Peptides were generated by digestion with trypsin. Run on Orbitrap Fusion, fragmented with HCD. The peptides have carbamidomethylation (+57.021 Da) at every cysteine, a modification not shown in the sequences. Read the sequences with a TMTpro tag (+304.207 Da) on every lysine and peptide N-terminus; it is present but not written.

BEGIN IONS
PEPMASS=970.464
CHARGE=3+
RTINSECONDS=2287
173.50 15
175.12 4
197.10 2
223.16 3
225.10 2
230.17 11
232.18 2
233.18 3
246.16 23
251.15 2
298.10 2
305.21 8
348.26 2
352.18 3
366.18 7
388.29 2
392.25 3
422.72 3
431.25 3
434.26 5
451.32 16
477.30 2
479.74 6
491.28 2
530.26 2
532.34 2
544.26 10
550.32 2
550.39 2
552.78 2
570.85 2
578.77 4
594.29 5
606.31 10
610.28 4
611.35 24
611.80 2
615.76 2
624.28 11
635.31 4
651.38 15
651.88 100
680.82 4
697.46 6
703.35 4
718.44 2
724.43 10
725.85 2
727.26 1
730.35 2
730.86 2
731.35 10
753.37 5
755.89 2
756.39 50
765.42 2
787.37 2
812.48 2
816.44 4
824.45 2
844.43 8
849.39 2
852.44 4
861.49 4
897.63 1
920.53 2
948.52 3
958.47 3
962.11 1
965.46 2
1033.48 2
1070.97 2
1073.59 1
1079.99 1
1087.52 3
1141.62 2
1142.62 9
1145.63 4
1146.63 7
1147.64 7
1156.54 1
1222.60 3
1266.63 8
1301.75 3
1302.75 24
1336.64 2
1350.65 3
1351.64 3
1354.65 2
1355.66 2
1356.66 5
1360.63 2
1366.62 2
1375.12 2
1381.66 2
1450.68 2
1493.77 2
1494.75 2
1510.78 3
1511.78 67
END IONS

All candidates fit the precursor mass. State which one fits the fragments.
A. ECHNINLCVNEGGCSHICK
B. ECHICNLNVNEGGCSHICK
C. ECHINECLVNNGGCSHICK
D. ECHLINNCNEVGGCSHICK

Answer C: ECHINECLVNNGGCSHICK. Count the b and y ions that match: 15 for A, 16 for B, 27 for C and 17 for D.

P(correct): 99%
Marked peaks: intact tag (305.21), b3(2+) (366.18), b4(2+) (422.72), y4(2+) (431.25), b1 (434.26), y1 (451.32), b5(2+) (479.74), b6(2+) (544.26), b2 (594.29), y2 (611.35), y8(2+) (611.80), b7-NH3(2+) (615.76), b7(2+) (624.28), b8(2+) (680.82), a3 (703.35), y3 (724.43), y10(2+) (725.85), b9(2+) (730.35), b9(2+) M+1 (730.86), b3 (731.35), b10(2+) (787.37), a4 (816.44), b4 (844.43), y4 (861.49), y5 (948.52), b5 (958.47), y15(2+) (1033.48), b6 (1087.52), y8 (1222.60), y9 (1336.64), b8 (1360.63), y10 (1450.68)